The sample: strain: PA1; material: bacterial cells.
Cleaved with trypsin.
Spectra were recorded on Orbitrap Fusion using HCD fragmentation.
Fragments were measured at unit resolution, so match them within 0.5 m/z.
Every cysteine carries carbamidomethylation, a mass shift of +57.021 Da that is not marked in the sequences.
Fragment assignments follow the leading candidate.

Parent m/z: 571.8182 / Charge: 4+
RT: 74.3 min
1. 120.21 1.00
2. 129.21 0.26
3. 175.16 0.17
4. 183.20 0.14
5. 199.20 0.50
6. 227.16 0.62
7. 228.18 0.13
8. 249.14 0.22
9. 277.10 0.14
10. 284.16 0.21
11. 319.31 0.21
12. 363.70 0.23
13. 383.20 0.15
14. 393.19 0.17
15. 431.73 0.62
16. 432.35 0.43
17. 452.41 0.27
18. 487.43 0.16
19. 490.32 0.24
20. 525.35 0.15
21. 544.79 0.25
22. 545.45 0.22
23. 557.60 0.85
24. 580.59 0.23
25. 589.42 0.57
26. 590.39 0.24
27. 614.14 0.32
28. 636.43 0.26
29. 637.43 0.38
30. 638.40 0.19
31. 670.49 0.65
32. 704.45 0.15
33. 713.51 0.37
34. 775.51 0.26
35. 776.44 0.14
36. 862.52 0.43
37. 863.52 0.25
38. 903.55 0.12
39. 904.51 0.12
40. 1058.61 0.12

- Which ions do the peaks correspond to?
  175.16 (y1), 393.19 (y3), 589.42 (y5), 704.45 (y6), 775.51 (y7), 903.55 (y8), 452.41 (y8²⁺), 557.60 (y10²⁺), 614.14 (y11²⁺), 580.59 (y17³⁺), 670.49 (y19³⁺), 713.51 (y20³⁺), 277.10 (b2), 1058.61 (b10), 249.14 (a2), 120.21 (imm F), 590.39 (y5 M+1), 776.44 (y7 M+1)

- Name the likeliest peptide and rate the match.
  FEIRGPDGSVLPLKADPVAFR, 0.99

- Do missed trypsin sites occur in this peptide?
  The count is 2, after R4 and K14.